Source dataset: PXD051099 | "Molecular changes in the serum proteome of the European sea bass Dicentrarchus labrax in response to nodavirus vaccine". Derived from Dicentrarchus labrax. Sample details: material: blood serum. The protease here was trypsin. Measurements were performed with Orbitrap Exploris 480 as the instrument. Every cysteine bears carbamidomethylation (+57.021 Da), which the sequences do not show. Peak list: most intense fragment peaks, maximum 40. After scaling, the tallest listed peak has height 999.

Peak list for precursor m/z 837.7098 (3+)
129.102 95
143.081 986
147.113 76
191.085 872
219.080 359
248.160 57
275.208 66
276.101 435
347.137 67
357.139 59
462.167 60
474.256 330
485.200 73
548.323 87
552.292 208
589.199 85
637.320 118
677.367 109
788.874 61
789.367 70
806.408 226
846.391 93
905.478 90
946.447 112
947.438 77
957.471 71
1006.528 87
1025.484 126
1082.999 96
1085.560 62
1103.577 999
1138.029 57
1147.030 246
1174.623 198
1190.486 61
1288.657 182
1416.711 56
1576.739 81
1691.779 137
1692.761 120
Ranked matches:
1. SMGADGTTVDCQNAPTVEECLKK (almost certain, 99%)
Molecular formula: C100H167N29O40S3
Precursor error: -0.5 ppm
Explained intensity: 72%
Cleavages seen: 18 of 22
Measured neutral mass: 2510.108 Da
Residues the ladder does not order: S1-M2, G6-T7, T8-V9, C20-L21
Matched peaks:
m/z 129.10: y(1)-H2O
m/z 147.11: y(1)
m/z 191.09: a(2)
m/z 219.08: b(2)
m/z 275.21: y(2)
m/z 276.10: b(3)
m/z 347.14: b(4)
m/z 462.17: b(5)
m/z 548.32: y(4)
m/z 552.29: y(9)++
m/z 677.37: y(5)
m/z 788.87: y(13)++
m/z 806.41: y(6)
m/z 846.39: y(14)++
m/z 905.48: y(7)
m/z 946.45: y(16)++
m/z 1006.53: y(8)
m/z 1025.48: y(18)++
m/z 1083.00: y(19)++
m/z 1085.56: y(9)-H2O
m/z 1103.58: y(9)
m/z 1138.03: y(21)-H2O++
m/z 1147.03: y(21)++
m/z 1174.62: y(10)
m/z 1288.66: y(11)
m/z 1416.71: y(12)
m/z 1576.74: y(13)
m/z 1691.78: y(14)